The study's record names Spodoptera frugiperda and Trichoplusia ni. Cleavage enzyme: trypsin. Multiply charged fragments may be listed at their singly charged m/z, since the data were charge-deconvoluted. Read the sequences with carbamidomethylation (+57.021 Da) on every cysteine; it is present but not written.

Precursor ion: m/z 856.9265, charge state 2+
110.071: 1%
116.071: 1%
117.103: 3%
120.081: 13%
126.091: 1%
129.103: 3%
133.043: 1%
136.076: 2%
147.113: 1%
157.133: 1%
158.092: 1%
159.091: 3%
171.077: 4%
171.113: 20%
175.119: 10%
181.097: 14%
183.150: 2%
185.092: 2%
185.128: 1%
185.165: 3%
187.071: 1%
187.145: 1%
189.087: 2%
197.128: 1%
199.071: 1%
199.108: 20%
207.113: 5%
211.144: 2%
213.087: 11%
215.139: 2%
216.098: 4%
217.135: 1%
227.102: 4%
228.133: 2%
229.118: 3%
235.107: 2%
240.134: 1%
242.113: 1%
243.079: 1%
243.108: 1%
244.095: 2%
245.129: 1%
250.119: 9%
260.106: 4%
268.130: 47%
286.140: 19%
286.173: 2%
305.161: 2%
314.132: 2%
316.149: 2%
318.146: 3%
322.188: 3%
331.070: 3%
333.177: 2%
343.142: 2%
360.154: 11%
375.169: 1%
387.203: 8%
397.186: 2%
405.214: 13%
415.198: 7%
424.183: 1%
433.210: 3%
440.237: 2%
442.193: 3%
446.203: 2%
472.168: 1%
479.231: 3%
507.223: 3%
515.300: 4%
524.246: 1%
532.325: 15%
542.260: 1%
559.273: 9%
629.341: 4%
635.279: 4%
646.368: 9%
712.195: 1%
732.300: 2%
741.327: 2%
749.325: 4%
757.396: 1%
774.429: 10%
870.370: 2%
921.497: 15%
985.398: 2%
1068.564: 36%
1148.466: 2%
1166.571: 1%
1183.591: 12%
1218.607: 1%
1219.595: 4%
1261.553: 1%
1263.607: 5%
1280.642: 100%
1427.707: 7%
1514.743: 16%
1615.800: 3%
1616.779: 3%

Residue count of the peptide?
14 residues in total.

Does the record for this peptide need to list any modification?
No, none to report.

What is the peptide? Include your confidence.
PTSFPDFFQNPIFR (99%)

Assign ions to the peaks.
m/z 120.081: immonium F
m/z 158.092: y1-NH3
m/z 171.077: internal-TS-H2O
m/z 171.113: a2
m/z 175.119: y1
m/z 181.097: b2-H2O
m/z 183.150: internal-PI-CO
m/z 185.092: internal-PD-CO
m/z 189.087: internal-TS
m/z 199.108: b2
m/z 207.113: internal-SF-CO
m/z 211.144: internal-PI
m/z 213.087: internal-PD
m/z 217.135: internal-FP-CO
m/z 235.107: internal-SF
m/z 243.108: internal-QN
m/z 245.129: internal-FP
m/z 268.130: b3-H2O
m/z 286.140: b3
m/z 305.161: y2-NH3
m/z 322.188: y2
m/z 360.154: internal-FPD
m/z 405.214: a4
m/z 415.198: b4-H2O
m/z 433.210: b4
m/z 507.223: internal-FPDF
m/z 515.300: y4-NH3
m/z 532.325: y4
m/z 629.341: y5-NH3
m/z 635.279: internal-PDFFQ
m/z 646.368: y5
m/z 749.325: internal-PDFFQN
m/z 757.396: y6-NH3
m/z 774.429: y6
m/z 921.497: y7
m/z 1068.564: y8
m/z 1166.571: y9-NH3
m/z 1183.591: y9
m/z 1261.553: b11-NH3
m/z 1263.607: y10-NH3
m/z 1280.642: y10
m/z 1427.707: y11
m/z 1514.743: y12
m/z 1615.800: y13

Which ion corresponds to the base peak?
The ion y10 accounts for m/z 1280.642: the last 10 residues (PDFFQNPIFR), charge 1+.

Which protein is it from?
28S ribosomal protein S7, mitochondrial (LOC118264212, A0A2H1VLV9, Spodoptera frugiperda), residues 35 to 48 (not unique: other genes encoding it, 1).

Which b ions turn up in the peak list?
b2, b3 and b4.

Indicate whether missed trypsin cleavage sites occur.
Missed sites: 0.